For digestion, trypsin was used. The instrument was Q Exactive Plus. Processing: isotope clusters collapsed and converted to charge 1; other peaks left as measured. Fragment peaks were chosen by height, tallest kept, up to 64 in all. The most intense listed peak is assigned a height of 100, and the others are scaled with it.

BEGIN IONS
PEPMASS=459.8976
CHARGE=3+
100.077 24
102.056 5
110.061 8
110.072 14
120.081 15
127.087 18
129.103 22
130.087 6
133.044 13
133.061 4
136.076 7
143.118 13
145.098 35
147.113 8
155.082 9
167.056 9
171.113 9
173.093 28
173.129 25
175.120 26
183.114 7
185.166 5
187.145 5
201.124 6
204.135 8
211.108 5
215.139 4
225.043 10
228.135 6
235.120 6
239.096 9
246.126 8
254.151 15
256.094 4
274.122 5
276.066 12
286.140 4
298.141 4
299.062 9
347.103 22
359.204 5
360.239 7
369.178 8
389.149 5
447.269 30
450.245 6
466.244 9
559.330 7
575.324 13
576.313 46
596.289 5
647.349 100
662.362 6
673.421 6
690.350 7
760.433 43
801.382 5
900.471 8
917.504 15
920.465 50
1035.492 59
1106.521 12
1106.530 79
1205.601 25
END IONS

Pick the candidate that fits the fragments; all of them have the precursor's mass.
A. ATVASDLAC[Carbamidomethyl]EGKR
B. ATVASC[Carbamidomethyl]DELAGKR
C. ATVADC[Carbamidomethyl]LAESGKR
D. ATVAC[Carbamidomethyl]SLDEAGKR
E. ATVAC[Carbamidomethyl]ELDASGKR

The answer is C, ATVADC[Carbamidomethyl]LAESGKR.

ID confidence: 99%
Marked peaks: 175.120: y1; 360.239: y3; 447.269: y4; 576.313: y5; 647.349: y6; 760.433: y7; 920.465: y8; 1035.492: y9; 1106.530: y10; 1205.601: y11; 173.093: b2; 155.082: b2-H2O; 254.151: b3-H2O; 145.098: a2; 143.118: int VA-CO; 171.113: int VA; 173.129: int TV-CO; 183.114: int TV-H2O; 201.124: int TV; 246.126: int C[Carbamidomethyl]L-CO; 274.122: int C[Carbamidomethyl]L; 276.066: int DC[Carbamidomethyl]; 286.140: int VAD; 347.103: int ADC[Carbamidomethyl]; 389.149: int DC[Carbamidomethyl]L; 102.056: E immonium; 133.044: C(cam) immonium